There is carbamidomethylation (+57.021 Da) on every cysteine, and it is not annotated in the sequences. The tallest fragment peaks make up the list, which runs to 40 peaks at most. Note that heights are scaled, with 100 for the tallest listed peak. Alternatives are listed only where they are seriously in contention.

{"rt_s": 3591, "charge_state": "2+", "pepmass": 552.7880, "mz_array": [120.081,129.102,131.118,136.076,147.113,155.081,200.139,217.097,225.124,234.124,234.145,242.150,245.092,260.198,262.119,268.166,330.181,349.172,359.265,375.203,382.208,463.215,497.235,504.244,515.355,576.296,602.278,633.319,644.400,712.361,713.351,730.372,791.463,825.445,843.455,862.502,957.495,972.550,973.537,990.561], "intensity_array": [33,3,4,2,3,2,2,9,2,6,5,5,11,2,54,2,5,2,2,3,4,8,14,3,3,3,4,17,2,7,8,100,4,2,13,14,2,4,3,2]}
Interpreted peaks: 147.113 y1 +K, 234.145 y2 +S, 349.172 y3 +D, 463.215 y4 +N, 576.296 y5 +L, 633.319 y6 +G, 730.372 y7 +P, 843.455 y8 +L, 957.495 y9 +N, 262.119 b2 +FN, 375.203 b3 +L, 129.102 y1-H2O, 712.361 y7-H2O, 713.351 y7-NH3, 825.445 y8-H2O, 245.092 b2-NH3, 234.124 a2, 155.081 int(PG), 268.166 int(LPG), 382.208 int(NLPG), 497.235 int(PGLND), 120.081 immonium F
First choice: FNLPGLNDSK, probability 99%
Modifications: none | Theoretical neutral mass: 1103.5611 Da | Intensity explained: 81% | Precursor neutral mass: 1103.561 Da | Stretches of unproven order: none
Likely interfering peptide: IQAFEGVVIK, charge 2, m/z 552.33; its peaks: 242.150 b2, 260.198 y2, 359.265 y3, 515.355 y5, 644.400 y6, 791.463 y7, 862.502 y8, 990.561 y9

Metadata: Cell-free extracts and soluble and membrane fractions from cultures grown on H2 with tetrachloroethene were analysed by discovery shotgun proteomics. These runs guided peptide selection for a targeted, heavy-peptide quantification. The proteins underwent trypsin digestion. The mass spectrometer used for acquisition was Orbitrap Exploris 480.